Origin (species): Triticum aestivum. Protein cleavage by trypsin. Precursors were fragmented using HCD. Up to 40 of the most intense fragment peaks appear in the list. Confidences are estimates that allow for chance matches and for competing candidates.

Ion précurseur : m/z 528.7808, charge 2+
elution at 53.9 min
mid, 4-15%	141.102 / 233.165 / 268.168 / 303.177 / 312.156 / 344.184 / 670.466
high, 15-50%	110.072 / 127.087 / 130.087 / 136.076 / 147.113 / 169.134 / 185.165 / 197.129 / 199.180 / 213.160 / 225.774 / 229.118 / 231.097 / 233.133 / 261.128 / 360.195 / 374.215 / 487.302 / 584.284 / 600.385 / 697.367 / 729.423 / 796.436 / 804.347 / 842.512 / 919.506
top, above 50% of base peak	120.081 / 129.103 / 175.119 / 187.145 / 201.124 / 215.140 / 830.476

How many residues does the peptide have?
Number of residues: 8.

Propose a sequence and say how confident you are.
M(ox)LVLFFDR
Posterior probability: 98%

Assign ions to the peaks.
{"imm(F)": 120.081, "y(1)": 175.119, "y(5)": 697.367, "y(6)": 796.436, "a(2)": 233.133, "b(2)-CH4SO": 197.129, "b(2)": 261.128, "y(4)": 584.284, "b(3)": 360.195}